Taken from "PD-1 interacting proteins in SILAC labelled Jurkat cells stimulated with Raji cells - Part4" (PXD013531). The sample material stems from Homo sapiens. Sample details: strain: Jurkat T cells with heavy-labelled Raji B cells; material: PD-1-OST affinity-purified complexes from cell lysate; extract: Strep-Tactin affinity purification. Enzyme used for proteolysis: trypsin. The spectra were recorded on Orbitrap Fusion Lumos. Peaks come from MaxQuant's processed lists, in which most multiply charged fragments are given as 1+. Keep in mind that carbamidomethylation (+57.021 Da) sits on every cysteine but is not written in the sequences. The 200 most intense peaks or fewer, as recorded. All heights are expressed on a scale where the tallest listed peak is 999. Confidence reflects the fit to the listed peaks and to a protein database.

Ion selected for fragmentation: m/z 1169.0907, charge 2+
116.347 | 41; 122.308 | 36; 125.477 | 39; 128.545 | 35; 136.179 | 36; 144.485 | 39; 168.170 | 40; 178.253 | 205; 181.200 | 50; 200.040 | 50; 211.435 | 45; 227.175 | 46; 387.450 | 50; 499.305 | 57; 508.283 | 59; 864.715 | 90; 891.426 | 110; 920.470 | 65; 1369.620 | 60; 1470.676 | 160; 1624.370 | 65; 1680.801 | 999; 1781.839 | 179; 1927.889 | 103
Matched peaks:
1680.801,y14
1781.839,y15
1470.676,y12
891.426,y15++
227.175,b2
Peptide: LLESLTPLCEDDNQAQEIIK(+8.01)
ID confidence: 60%
Also possible: anything else (prob. 40%)